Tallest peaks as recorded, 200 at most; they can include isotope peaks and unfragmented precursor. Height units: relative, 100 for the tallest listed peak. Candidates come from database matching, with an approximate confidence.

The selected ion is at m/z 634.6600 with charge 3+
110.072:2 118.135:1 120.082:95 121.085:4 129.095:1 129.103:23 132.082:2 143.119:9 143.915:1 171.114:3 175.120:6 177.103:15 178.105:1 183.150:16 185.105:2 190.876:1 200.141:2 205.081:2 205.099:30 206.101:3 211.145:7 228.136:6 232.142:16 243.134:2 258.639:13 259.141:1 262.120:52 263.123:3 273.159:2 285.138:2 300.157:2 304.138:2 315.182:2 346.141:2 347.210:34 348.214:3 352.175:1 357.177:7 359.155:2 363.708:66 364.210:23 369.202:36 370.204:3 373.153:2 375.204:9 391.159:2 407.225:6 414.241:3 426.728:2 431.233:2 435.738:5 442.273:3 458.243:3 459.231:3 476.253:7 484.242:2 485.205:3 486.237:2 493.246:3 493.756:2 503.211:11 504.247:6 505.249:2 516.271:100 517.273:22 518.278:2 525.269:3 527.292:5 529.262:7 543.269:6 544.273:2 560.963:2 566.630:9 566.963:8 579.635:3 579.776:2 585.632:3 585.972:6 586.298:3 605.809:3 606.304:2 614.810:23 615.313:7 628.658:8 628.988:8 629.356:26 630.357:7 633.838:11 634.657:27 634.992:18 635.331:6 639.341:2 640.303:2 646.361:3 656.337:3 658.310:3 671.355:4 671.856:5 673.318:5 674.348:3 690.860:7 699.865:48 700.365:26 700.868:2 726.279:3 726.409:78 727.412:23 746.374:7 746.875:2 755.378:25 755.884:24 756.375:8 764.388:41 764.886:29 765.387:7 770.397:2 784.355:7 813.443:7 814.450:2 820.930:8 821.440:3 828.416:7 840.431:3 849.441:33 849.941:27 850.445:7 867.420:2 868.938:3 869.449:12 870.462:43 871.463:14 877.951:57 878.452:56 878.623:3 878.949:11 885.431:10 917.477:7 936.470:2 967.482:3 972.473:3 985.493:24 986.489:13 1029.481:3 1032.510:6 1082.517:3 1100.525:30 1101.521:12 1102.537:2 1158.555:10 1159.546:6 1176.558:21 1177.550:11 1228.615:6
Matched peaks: 175.12 (y1 +R), 232.14 (y2 +G), 369.20 (y3 +H), 185.11 (y3++), 516.27 (y4 +F), 258.64 (y4++), 629.36 (y5 +I), 315.18 (y5++), 726.41 (y6 +P), 363.71 (y6++), 813.44 (y7 +S), 407.23 (y7++), 870.46 (y8 +G), 435.74 (y8++), 985.49 (y9 +N(deam)), 493.25 (y9++), 1100.53 (y10 +D), 1228.62 (y11 +K), 614.81 (y11++), 671.36 (y12++ +L), 699.87 (y13++ +G), 764.39 (y14++ +E), 820.93 (y15++ +L), 849.44 (y16++ +G), 566.63 (y16+++), 877.95 (y17++ +G), 585.63 (y17+++), 205.10 (b2 +FG), 262.12 (b3 +G), 375.20 (b4 +L), 504.25 (b5 +E), 674.35 (b7 +GL), 917.48 (b9 +KD), 1032.51 (b10 +N(deam)), 1176.56 (b12 +GS), 352.18 (y3-NH3), 426.73 (y8-H2O++), 967.48 (y9-H2O), 484.24 (y9-H2O++), 1082.52 (y10-H2O), 605.81 (y11-H2O++), 690.86 (y13-H2O++), 755.38 (y14-H2O++), 840.43 (y16-H2O++), 868.94 (y17-H2O++), 486.24 (b5-H2O), 1158.56 (b12-H2O), 579.78 (b12-H2O++), 177.10 (a2), 347.21 (a4), 476.25 (a5), 646.36 (a7), 628.66 (prec-H2O+++), 634.66 (prec+++), 143.12 (int GL-CO), 171.11 (int GL), 183.15 (int PI-CO), 211.15 (int PI), 228.14 (int GGL), 243.13 (int LE), 285.14 (int FH), 300.16 (int GLE), 357.18 (int GGLE), 414.24 (int GLKD), 110.07 (imm. H), 120.08 (imm. F), 121.09 (imm. F 13C), 178.11 (a2 13C), 206.10 (b2 13C), 259.14 (y4++ 13C), 263.12 (b3 13C), 348.21 (a4 13C), 364.21 (y6++ 13C), 370.20 (y3 13C), 505.25 (b5 13C), 517.27 (y4 13C), 518.28 (y4 13C2), 566.96 (y16+++ 13C), 585.97 (y17+++ 13C), 615.31 (y11++ 13C), 628.99 (prec-H2O+++ 13C), 630.36 (y5 13C), 634.99 (prec+++ 13C), 635.33 (prec+++ 13C2), 671.86 (y12++ 13C), 700.37 (y13++ 13C), 700.87 (y13++ 13C2), 727.41 (y6 13C), 755.88 (y14-H2O++ 13C), 764.89 (y14++ 13C), 765.39 (y14++ 13C2), 814.45 (y7 13C), 849.94 (y16++ 13C), 850.45 (y16++ 13C2), 871.46 (y8 13C), 878.45 (y17++ 13C), 878.95 (y17++ 13C2), 986.49 (y9 13C), 1101.52 (y10 13C)
What it could be: {"FGGLEGLKDN(deam)GSPIFHGR": 0.99}
Molecular formula: C85H128N24O26
Monoisotopic mass: 1900.9432 Da
Precursor mass error: +7.9 ppm
Backbone bonds with an ion: 17 of 17
Protein: Protein tyrosine phosphatase domain-containing protein 1 (PTPDC1, A2A3K4)
Protein's organism: Homo sapiens
Stretches of unproven order: none

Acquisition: The sample was obtained from Homo sapiens. Peptides were generated by digestion with trypsin. The fragments were produced by HCD.